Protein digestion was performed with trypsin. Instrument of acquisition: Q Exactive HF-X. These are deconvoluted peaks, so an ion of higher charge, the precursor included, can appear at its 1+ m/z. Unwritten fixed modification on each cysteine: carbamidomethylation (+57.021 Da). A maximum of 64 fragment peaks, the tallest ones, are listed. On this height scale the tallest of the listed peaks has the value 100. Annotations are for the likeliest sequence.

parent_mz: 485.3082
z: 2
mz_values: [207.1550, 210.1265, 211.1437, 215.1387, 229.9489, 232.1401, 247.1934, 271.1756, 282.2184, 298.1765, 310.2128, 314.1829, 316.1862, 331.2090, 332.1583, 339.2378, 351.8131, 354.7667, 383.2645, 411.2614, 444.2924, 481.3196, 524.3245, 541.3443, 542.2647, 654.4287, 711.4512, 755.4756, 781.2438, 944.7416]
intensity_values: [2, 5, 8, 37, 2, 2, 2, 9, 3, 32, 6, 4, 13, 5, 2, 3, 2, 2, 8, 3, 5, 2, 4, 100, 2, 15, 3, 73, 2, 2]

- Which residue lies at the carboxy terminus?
  Arginine, written R.

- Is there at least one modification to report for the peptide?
  No, none to report.

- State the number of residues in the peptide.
  9 residues in total.

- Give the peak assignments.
  211.1437	int(LP)
215.1387	b2
232.1401	y2
271.1756	y5^2
298.1765	b3-H2O
310.2128	int(PLV)
314.1829	y3-NH3
316.1862	b3
331.2090	y3
411.2614	b4-H2O
444.2924	y4
541.3443	y5
654.4287	y6
755.4756	y7

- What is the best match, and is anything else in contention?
  TLTLPLVGR, probability 99%

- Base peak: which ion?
  The peak at m/z 541.3443 is assigned to y5, which represents the last 5 residues (PLVGR), charge 1+.

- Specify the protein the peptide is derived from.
  Valine--tRNA ligase (valS, A0A2P7EF40, Synechococcus lacustris), residues 252 to 260.